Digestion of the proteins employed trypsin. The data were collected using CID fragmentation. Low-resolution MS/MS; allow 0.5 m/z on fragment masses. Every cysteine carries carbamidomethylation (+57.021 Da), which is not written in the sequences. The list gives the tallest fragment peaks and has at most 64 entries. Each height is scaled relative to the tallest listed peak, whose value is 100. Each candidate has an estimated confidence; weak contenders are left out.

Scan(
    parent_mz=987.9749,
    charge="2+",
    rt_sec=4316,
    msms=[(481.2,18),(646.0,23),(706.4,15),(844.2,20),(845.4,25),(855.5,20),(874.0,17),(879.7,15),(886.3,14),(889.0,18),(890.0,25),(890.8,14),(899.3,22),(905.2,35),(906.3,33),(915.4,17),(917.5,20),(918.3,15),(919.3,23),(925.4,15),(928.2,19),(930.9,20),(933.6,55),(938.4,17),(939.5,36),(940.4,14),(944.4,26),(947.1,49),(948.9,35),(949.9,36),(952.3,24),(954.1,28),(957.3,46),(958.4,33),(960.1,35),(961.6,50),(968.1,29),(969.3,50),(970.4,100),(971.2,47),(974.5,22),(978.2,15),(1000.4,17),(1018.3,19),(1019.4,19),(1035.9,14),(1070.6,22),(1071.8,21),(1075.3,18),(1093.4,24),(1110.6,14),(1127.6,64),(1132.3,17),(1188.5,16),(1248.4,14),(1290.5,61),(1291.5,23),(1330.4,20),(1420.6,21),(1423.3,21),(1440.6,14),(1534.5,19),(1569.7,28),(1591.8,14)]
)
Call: GQALADEYGIQFFETSAK (prob. 90%)
Elemental formula: C89H131N21O30 | Precursor error: -0.9 ppm | Explained intensity: 24% | Cleavages seen: 7 of 17 | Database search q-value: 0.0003 | Neutral mass: 1973.935 Da
Ion assignments: 1127.6 = y(10), 1290.5 = y(11), 957.3 = y(8), 905.2 = b(9), 958.4 = y(8) 13C, 1569.7 = b(14), 646.0 = y(11) 2+, 1291.5 = y(11) 13C, 1070.6 = y(9), 1534.5 = y(13), 1018.3 = b(10), 1000.4 = b(10)-H2O, 1440.6 = b(13)